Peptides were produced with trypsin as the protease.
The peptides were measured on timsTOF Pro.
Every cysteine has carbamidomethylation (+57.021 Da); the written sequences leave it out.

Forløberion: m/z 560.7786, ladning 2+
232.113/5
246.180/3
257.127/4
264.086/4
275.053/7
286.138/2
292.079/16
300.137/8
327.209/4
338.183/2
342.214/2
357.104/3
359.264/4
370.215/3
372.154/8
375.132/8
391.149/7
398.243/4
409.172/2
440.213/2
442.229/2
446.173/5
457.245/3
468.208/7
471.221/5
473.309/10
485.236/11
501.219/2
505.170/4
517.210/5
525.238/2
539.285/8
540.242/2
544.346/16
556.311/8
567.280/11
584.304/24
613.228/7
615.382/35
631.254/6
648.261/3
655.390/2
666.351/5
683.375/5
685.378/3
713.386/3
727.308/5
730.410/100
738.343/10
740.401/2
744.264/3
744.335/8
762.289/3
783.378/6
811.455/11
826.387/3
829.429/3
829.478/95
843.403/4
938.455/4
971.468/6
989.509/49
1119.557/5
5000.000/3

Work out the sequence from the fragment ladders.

Since the precursor at m/z 560.7786 has charge 2+, its neutral mass is 1119.543 Da.

y series (read from the C-terminus; start 19.018, water plus a proton):
y2 246.180: +227.162 = a gap, perhaps K + V
y3 359.264: +113.084 = L/I
y4 473.309: +114.045 = N
y5 544.346: +71.037 = A
y6 615.382: +71.036 = A
y7 730.410: +115.028 = D
y8 829.478: +99.068 = V
y9 989.509: +160.031 = C(+57.02)
Remaining mass between the last y ion and MH+: 131.04 = M

b series read N-terminus first; origin at a proton (1.007):
b2 292.079: +291.072 = a gap, perhaps C(+57.02) + M
b3 391.149: +99.070 = V
b? 762.289: +371.140 = a gap, not read here
The whole peptide (MH+ - H2O) lies 340.25 above the last b ion, matching a gap, not read here

These singly charged ions give only part of the sequence: MCVDAANL[227.162]. L = Leu or Ile.

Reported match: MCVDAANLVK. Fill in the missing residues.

Gap 227.162 -> VK (227.163)
The peptide's calculated mass is 1119.542 Da.

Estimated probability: 0.99
Interpreted peaks: 246.180 y_2; 359.264 y_3; 473.309 y_4; 544.346 y_5; 615.382 y_6; 730.410 y_7; 829.478 y_8; 989.509 y_9; 292.079 b_2; 391.149 b_3; 762.289 b_7; 713.386 y_7-NH3; 264.086 a_2; 257.127 AAN internal; 286.138 VDA internal; 372.154 DAAN internal; 375.132 CVD internal; 398.243 ANLV internal; 446.173 CVDA internal